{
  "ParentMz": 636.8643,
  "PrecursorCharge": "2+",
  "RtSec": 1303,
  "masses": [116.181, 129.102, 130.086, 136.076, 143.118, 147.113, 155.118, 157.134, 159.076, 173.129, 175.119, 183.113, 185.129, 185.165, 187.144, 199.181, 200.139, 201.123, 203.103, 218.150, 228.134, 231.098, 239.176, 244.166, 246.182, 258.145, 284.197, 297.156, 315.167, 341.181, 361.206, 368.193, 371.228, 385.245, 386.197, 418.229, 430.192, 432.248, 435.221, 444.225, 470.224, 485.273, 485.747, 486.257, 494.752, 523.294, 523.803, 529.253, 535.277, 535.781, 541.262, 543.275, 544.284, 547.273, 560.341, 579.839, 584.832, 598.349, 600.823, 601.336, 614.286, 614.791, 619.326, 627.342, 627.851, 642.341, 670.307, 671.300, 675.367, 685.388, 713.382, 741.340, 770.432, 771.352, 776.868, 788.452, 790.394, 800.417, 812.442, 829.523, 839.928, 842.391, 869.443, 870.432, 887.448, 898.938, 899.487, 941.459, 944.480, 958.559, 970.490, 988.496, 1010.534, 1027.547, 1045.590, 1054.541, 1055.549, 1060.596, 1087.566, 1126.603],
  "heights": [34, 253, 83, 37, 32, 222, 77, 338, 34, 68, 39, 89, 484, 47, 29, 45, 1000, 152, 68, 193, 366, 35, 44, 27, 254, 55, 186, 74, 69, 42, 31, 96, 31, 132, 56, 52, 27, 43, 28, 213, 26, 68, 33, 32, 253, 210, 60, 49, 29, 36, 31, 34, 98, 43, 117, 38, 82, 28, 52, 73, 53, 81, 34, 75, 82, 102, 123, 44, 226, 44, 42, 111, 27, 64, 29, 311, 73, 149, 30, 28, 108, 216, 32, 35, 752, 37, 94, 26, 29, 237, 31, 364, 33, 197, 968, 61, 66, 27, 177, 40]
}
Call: NISAVIDKADVK
Probability correct: 99%
Runners-up: none
Calculated mass: 1271.7085 Da
Matched intensity: 49%
Backbone bonds with an ion: 10 of 11
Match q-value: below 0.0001
From protein: Aspartate kinase (Celly_2410, F0RHG1)
Location: 436-447
Species: Cellulophaga lytica
Observed mass: 1271.714 Da
Fragment matches: 147.113 = y(1) | 246.182 = y(2) | 361.206 = y(3) | 432.248 = y(4) | 560.341 = y(5) | 675.367 = y(6) | 788.452 = y(7) | 958.559 = y(9) | 1045.590 = y(10) | 523.294 = y(10)++ | 579.839 = y(11)++ | 228.134 = b(2) | 315.167 = b(3) | 485.273 = b(5) | 598.349 = b(6) | 713.382 = b(7) | 1027.547 = b(10) | 1126.603 = b(11) | 129.102 = y(1)-H2O | 130.086 = y(1)-NH3 | 770.432 = y(7)-H2O | 297.156 = b(3)-H2O | 368.193 = b(4)-H2O | 200.139 = a(2) | 685.388 = a(7) | 627.851 = precursor-H2O++ | 159.076 = internal-SA | 173.129 = internal-IS-CO | 183.113 = internal-IS-H2O | 201.123 = internal-IS | 258.145 = internal-SAV | 284.197 = internal-AVI | 371.228 = internal-ISAV | 430.192 = internal-DKAD

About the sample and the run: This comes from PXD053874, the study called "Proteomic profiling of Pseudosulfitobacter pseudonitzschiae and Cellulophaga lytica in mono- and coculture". The study covers Cellulophaga lytica and Pseudosulfitobacter pseudonitzschiae. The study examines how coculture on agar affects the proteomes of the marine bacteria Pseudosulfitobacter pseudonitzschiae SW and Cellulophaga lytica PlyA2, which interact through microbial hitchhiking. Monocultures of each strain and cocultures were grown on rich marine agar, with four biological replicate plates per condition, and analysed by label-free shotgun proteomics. Sample conditions: material: cells from agar colonies; medium: RMAR agar (1.2% agar). Protease: trypsin. Setup: Orbitrap Exploris 480, HCD.